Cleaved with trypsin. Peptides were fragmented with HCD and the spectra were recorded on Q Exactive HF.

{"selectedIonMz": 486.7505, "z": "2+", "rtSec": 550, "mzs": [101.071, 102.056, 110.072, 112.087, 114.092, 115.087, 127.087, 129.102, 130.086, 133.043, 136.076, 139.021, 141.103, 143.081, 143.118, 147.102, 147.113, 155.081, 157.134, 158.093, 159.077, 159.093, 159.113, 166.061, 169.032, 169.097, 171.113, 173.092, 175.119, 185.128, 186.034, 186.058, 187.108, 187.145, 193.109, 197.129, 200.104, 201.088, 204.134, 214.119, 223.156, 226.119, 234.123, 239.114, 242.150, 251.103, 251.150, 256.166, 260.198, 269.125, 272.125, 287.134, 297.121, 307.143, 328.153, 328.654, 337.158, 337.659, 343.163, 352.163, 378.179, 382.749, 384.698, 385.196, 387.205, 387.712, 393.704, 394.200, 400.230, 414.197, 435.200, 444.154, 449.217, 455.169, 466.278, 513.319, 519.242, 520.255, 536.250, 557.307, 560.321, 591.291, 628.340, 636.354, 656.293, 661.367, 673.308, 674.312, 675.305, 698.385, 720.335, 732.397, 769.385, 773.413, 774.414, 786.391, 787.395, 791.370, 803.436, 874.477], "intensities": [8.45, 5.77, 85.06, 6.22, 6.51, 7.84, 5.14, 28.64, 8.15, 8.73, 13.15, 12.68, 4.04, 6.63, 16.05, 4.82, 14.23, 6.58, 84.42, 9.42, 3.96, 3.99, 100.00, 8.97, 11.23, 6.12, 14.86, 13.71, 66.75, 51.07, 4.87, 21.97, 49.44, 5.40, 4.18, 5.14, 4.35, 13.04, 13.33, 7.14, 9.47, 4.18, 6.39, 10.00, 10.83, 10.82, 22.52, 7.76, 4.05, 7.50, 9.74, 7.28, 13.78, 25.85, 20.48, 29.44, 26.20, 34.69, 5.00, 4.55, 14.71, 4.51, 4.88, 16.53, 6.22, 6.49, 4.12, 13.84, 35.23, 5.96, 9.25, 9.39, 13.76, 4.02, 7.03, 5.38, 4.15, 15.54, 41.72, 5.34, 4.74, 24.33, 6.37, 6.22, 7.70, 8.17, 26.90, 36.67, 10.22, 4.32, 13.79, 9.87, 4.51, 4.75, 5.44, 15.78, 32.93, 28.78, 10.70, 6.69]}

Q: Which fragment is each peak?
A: y1 +R = 175.119, y3 +ME = 435.200, y4 +T = 536.250, y5 +H = 673.308, y5++ = 337.158, y6 +L = 786.391, y6++ = 393.704, b2 +SV = 187.108, y1-NH3 = 158.093, y2-NH3 = 287.134, y5-H2O++ = 328.153, y6-H2O++ = 384.698, b2-H2O = 169.097, a2 = 159.113, E immonium = 102.056, H immonium = 110.072, R-NH3 immonium = 112.087

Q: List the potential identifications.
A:
#1 SVLHTMER (very strong, 98%)